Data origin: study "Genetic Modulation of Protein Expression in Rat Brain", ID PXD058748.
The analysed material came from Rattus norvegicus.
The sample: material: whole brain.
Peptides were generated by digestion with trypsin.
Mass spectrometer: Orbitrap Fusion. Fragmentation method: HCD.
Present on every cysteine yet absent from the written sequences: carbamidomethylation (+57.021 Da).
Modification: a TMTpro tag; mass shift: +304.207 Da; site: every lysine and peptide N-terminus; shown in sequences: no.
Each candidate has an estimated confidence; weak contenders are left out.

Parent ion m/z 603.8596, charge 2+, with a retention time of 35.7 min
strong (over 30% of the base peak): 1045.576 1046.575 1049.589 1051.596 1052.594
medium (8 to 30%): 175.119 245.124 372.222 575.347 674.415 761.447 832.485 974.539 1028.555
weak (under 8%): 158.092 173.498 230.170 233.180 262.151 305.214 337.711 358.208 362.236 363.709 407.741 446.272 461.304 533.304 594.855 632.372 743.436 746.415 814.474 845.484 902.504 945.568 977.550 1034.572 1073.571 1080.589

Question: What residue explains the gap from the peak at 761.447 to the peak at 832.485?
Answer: A difference of 71.038 is observed; it matches alanine (A), residue mass 71.037.

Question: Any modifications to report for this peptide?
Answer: No modifications to list.

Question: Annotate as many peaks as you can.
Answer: 158.092: y1-NH3, 175.119: y1, 245.124: y2-NH3, 262.151: y2, 305.214: intact tag, 358.208: y3-NH3, 362.236: b1, 446.272: y4, 461.304: b2, 533.304: y5, 575.347: b3, 594.855: prec-H2O^2, 632.372: y6, 674.415: b4, 743.436: b5-H2O, 746.415: y7, 761.447: b5, 814.474: b6-H2O, 832.485: b6, 845.484: y8, 945.568: b7

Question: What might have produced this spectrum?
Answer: GVNVSALSR, 99%

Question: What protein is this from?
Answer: V-type proton ATPase catalytic subunit A (Atp6v1a, A0A1W2Q641), residues 167 to 175.

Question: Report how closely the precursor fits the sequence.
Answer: Theory gives m/z 603.8599; the error is then -0.5 ppm.

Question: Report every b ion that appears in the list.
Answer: b1, b2, b3, b4, b5, b6 and b7.